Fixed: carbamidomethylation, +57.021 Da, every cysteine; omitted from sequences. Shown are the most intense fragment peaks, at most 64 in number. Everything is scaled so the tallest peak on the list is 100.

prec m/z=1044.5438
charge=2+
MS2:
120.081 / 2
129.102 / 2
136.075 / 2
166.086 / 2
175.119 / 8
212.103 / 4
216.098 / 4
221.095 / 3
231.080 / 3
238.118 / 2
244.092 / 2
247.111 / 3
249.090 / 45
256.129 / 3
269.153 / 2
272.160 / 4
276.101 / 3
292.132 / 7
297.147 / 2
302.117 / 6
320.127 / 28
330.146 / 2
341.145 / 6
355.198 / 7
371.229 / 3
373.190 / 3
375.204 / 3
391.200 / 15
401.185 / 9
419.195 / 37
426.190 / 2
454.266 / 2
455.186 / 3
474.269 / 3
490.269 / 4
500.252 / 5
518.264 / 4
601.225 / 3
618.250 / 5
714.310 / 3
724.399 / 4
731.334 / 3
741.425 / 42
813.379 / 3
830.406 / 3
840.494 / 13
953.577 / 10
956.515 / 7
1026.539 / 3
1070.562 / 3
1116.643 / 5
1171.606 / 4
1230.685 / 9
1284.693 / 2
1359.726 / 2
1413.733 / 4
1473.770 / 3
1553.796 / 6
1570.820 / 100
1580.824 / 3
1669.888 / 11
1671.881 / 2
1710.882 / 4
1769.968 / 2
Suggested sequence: M[Oxidation]TAVVPNENYIVPGIVAER
Estimated confidence: near certain
Molecular formula: C92H150N24O29S | Calculated monoisotopic mass: 2087.0721 Da | Mass error: +0.4 ppm | Intensity explained: 85% | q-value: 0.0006 | Observed mass: 2087.073 Da
What each peak is: 136.075: immonium Y, 175.119: y1, 212.103: internal-PN, 216.098: internal-NE-CO, 221.095: a2, 231.080: b2-H2O, 244.092: internal-NE, 249.090: b2, 256.129: b3-CH4SO, 272.160: internal-TAV, 292.132: a3, 302.117: b3-H2O, 320.127: b3, 341.145: internal-PNE, 355.198: b4-CH4SO, 371.229: internal-TAVV, 391.200: a4, 401.185: b4-H2O, 419.195: b4, 454.266: b5-CH4SO, 455.186: internal-PNEN, 474.269: y4, 490.269: a5, 500.252: b5-H2O, 518.264: b5, 618.250: internal-PNENY, 724.399: y7-NH3, 731.334: internal-PNENYI, 741.425: y7, 840.494: y8, 953.577: y9, 1116.643: y10, 1230.685: y11, 1359.726: y12, 1473.770: y13, 1553.796: y14-NH3, 1570.820: y14, 1669.888: y15

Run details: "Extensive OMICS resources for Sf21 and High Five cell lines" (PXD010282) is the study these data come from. The study covers Spodoptera frugiperda and Trichoplusia ni. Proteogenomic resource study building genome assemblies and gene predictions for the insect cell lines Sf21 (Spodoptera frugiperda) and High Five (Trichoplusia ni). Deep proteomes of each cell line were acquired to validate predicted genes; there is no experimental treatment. Sample details: strain: Sf21; material: cells; extract: tryptic peptides, high pH reversed-phase prefractionated; method: MaxQuant Andromeda peak list, HCD FTMS. Proteins were proteolysed with trypsin. Where isotope peaks gave a fragment's charge, it was converted to its singly charged m/z.